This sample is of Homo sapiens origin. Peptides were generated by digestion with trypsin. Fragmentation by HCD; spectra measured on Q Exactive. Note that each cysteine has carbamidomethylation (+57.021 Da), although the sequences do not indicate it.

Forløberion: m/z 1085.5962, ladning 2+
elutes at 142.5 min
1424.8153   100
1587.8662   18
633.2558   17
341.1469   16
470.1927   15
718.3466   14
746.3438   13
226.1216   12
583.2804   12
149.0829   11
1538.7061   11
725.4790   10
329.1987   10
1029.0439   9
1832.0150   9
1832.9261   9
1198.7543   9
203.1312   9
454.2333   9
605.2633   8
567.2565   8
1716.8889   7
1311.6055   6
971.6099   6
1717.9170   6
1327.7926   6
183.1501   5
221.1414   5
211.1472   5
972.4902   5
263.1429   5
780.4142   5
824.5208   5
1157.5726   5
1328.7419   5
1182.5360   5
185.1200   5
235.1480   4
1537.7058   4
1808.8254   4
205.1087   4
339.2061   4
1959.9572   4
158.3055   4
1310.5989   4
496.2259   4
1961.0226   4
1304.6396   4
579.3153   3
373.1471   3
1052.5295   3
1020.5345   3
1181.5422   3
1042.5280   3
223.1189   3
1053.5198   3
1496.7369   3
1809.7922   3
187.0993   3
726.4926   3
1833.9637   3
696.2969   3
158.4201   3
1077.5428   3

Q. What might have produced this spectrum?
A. IPQDEYPEINFVGLLIGPR [near certain, 99%]

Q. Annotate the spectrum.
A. a2 = 183.1501, b2 = 211.1472, int. PQ = 226.1216, y3 = 329.1987, b3 = 339.2061, int. PQD = 341.1469, b4 = 454.2333, int. PQDE = 470.1927, b5 = 583.2804, int. PQDEY = 633.2558, a6 = 718.3466, y7 = 725.4790, b6 = 746.3438, y8 = 824.5208, y9 = 971.6099, y18-NH3++ = 1020.5345, y18++ = 1029.0439, b10-H2O = 1181.5422, b10-NH3 = 1182.5360, y11 = 1198.7543, y12 = 1327.7926, y13 = 1424.8153, y14 = 1587.8662

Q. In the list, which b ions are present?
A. b2, b3, b4, b5 and b6.

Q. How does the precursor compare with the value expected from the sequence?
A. Compared with the calculated m/z (1085.5808), the error amounts to +14.2 ppm.

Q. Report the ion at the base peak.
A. Peak m/z 1424.8153 -> y13: the last 13 residues (PEINFVGLLIGPR), charge 1+.